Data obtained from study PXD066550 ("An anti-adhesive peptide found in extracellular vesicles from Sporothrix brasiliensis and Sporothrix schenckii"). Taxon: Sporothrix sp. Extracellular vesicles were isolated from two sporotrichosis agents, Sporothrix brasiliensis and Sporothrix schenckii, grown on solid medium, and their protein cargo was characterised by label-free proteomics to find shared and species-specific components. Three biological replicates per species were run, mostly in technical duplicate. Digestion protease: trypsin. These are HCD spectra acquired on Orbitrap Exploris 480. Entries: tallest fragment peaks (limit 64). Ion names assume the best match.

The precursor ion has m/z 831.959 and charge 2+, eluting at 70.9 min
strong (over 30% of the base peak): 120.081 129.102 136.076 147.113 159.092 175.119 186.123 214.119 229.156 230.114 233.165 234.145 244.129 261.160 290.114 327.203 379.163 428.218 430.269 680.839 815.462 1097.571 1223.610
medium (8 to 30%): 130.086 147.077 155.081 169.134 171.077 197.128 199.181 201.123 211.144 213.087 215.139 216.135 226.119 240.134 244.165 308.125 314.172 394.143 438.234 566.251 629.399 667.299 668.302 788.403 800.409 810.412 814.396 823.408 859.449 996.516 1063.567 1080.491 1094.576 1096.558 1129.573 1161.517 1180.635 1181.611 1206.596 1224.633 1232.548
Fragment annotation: 147.113 y1, 629.399 y5, 1094.576 y10, 214.119 b2, 327.203 b3, 129.102 y1-H2O, 130.086 y1-NH3, 1206.596 y11-NH3, 186.123 a2, 379.163 internal SSFG, 120.081 immonium F
Rank 1: NVLIESSFGSPK[Carbamyl]ITK
Confidence: low, 40%
Alternative assignments: none found
Precursor neutral mass: 1661.903 Da